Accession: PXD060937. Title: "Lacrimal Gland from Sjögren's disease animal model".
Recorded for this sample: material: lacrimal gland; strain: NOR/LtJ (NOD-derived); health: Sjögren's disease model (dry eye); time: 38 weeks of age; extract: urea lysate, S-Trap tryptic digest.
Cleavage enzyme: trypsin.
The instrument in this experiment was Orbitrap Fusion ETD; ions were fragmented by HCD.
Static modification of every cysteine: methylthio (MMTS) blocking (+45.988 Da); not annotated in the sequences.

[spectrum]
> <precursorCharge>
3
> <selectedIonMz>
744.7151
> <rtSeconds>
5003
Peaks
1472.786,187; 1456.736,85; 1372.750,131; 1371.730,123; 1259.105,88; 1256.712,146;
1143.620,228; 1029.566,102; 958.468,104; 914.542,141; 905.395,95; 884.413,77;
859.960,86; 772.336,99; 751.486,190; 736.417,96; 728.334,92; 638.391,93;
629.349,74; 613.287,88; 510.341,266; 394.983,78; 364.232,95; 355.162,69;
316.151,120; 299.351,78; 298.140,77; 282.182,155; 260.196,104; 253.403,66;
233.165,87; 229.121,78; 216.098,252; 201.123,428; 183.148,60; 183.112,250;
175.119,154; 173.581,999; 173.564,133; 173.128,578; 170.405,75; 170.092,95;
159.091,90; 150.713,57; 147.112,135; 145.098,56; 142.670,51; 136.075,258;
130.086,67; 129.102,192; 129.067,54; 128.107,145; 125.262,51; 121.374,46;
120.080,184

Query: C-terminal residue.
K, that is, lysine.

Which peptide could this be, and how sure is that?
VTVNTNMTDLNDYLQHILK - 99%

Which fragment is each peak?
147.112,y1 +K
260.196,y2 +L
510.341,y4 +HI
638.391,y5 +Q
751.486,y6 +L
914.542,y7 +Y
1029.566,y8 +D
1143.620,y9 +N
1256.712,y10 +L
1371.730,y11 +D
1472.786,y12 +T
201.123,b2 +VT
129.102,y1-H2O
130.086,y1-NH3
958.468,y16-NH3 2+
183.112,b2-H2O
282.182,b3-H2O
173.128,a2
216.098,NT internal
364.232,HIL internal
136.075,Imm-Y

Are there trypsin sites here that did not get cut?
Zero missed sites.